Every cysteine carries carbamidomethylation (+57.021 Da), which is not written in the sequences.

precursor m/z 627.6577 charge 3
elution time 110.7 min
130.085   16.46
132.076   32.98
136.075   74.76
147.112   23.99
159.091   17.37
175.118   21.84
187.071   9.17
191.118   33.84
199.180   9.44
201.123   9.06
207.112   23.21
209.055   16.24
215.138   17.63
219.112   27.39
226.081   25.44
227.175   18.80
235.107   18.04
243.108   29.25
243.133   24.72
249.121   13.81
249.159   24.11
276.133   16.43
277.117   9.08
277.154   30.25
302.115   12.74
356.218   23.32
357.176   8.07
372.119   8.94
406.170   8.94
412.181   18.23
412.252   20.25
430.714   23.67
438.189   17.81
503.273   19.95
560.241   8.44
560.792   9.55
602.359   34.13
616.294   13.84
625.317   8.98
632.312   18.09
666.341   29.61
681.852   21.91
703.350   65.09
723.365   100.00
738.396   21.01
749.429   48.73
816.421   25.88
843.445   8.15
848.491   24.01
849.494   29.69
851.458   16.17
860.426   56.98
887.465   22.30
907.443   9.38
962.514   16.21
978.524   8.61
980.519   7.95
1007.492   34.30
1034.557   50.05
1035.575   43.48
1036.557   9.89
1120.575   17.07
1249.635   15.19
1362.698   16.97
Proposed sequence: NQYLLELFHGPTSSFK (prob. 0.99)
Elemental formula: C88H129N21O25
Calculated mass: 1879.9468 Da
Precursor error: +2.3 ppm
Bonds covered: 10 of 15
From protein: Threonine synthase-like 1 (MEDL_10088, A0A8S3QFT9)
Protein positions: 334-349
Taxon: Mytilus edulis
Peak annotations:
130.085   16.46 y1-NH3
132.076   32.98 unassigned
136.075   74.76 Imm-Y
147.112   23.99 y1
159.091   17.37 unassigned
175.118   21.84 unassigned
187.071   9.17 unassigned
191.118   33.84 unassigned
199.180   9.44 unassigned
201.123   9.06 unassigned
207.112   23.21 unassigned
209.055   16.24 unassigned
215.138   17.63 unassigned
219.112   27.39 unassigned
226.081   25.44 b2-NH3
227.175   18.80 unassigned
235.107   18.04 unassigned
243.108   29.25 b2
243.133   24.72 unassigned
249.121   13.81 unassigned
249.159   24.11 unassigned
276.133   16.43 unassigned
277.117   9.08 unassigned
277.154   30.25 y2-NH3
302.115   12.74 unassigned
356.218   23.32 int(LLE)
357.176   8.07 unassigned
372.119   8.94 unassigned
406.170   8.94 b3
412.181   18.23 unassigned
412.252   20.25 unassigned
430.714   23.67 y8²⁺
438.189   17.81 unassigned
503.273   19.95 unassigned
560.241   8.44 unassigned
560.792   9.55 y10²⁺
602.359   34.13 unassigned
616.294   13.84 unassigned
625.317   8.98 y11²⁺
632.312   18.09 unassigned
666.341   29.61 y6
681.852   21.91 y12²⁺
703.350   65.09 unassigned
723.365   100.00 y7
738.396   21.01 y13²⁺
749.429   48.73 unassigned
816.421   25.88 unassigned
843.445   8.15 unassigned
848.491   24.01 unassigned
849.494   29.69 unassigned
851.458   16.17 unassigned
860.426   56.98 y8
887.465   22.30 unassigned
907.443   9.38 unassigned
962.514   16.21 unassigned
978.524   8.61 unassigned
980.519   7.95 unassigned
1007.492   34.30 y9
1034.557   50.05 unassigned
1035.575   43.48 unassigned
1036.557   9.89 unassigned
1120.575   17.07 y10
1249.635   15.19 unassigned
1362.698   16.97 y12

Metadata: The origin of the sample is Mytilus edulis. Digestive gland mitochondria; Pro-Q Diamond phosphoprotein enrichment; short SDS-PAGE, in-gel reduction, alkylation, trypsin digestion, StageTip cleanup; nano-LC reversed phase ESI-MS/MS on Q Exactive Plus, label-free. Sample conditions: material: digestive gland mitochondria; extract: phosphoprotein enrichment; treatment: normoxic control. Digestion protease: trypsin.